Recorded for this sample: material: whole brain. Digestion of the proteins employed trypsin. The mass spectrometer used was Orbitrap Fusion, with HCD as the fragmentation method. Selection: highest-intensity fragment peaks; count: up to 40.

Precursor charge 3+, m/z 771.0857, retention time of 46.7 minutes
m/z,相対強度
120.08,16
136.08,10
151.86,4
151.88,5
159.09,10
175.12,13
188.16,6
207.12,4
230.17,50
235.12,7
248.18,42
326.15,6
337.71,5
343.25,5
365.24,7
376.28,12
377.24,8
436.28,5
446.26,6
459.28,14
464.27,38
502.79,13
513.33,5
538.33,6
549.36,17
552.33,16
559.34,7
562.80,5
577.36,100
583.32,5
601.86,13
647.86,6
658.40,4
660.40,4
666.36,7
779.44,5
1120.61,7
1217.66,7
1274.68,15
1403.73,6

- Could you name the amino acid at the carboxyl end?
  Arginine, i.e. R.

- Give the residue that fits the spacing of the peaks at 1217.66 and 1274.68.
  A residue mass of 57.02, that of glycine (G), matches the observed gap of 57.02.

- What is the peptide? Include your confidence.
  (+229.16)-FSLPPHEGPGGNLLSGALYR
Conf.: 99%

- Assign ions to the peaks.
  F immonium at 120.08, Y immonium at 136.08, y1 at 175.12, internal-PH-CO at 207.12, cleaved tag at 230.17, internal-PH at 235.12, internal-PGGN at 326.15, b1 at 377.24, a2 at 436.28, b2-H2O at 446.26, b2 at 464.27, a3 at 549.36, b3-H2O at 559.34, b3 at 577.36, y6 at 666.36, y7 at 779.44, y11 at 1120.61, y12 at 1217.66, y13 at 1274.68, y14 at 1403.73